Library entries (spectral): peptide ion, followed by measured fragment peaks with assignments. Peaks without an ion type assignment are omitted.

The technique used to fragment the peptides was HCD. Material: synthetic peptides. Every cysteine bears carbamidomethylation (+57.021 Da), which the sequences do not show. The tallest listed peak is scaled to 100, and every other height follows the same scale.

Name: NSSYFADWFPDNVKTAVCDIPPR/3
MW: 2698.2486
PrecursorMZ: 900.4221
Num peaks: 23
120.081 15 Imm-F
136.076 19 Imm-Y
174.087 15 a2
175.119 15 y1
202.082 20 b2
271.104 18 b3-H2O
289.115 14 b3
369.224 20 y3
434.168 14 b4-H2O
482.307 21 y4
757.364 11 y6
791.407 80 y14^2
864.940 81 y15^2
894.750 12 p-NH3^3
957.980 60 y16^2
1015.492 49 y17^2
1028.513 12 y9
1051.013 100 y18^2
1124.544 94 y19^2
1156.613 13 y10
1206.075 31 y20^2
1249.598 51 y21^2
1581.799 20 y14
Estimated confidence: 99%